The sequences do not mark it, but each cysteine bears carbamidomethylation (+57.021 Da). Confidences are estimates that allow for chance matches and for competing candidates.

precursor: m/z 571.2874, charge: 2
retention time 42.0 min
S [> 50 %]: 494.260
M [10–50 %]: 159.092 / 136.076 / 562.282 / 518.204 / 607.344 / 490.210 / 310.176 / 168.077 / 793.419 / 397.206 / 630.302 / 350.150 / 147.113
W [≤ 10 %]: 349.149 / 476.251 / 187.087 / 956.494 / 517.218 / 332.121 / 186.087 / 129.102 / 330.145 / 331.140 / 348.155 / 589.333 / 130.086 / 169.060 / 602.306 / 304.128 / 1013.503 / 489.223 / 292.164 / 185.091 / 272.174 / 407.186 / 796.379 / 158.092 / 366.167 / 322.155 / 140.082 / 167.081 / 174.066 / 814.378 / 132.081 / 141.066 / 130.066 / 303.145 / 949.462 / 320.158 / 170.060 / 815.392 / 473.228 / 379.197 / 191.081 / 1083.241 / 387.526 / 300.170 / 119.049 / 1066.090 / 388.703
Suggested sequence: QGYWLPSYK [high]
Theoretical neutral mass: 1140.5604 Da; Bond coverage: 8 of 8; Species: Homo sapiens; Measured neutral mass: 1140.560 Da
Peak annotations:
  147.113 y1
  310.176 y2
  397.206 y3
  494.260 y4
  607.344 y5
  793.419 y6
  956.494 y7
  1013.503 y8
  186.087 b2
  349.149 b3
  129.102 y1-H2O
  130.086 y1-NH3
  292.164 y2-H2O
  379.197 y3-H2O
  476.251 y4-H2O
  589.333 y5-H2O
  388.703 y6-NH3++
  168.077 b2-H2O
  169.060 b2-NH3
  331.140 b3-H2O
  332.121 b3-NH3
  517.218 b4-H2O
  518.204 b4-NH3
  630.302 b5-H2O
  814.378 b7-H2O
  158.092 a2
  562.282 p-H2O++
  167.081 int PS-H2O
  185.091 int PS
  272.174 int WL-CO
  300.170 int WL
  322.155 int YW-CO
  330.145 int PSY-H2O
  348.155 int PSY
  350.150 int YW
  136.076 imm Y
  159.092 imm W

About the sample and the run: Sampled organism(s): Homo sapiens. The protease used was trypsin. Fragmented by HCD.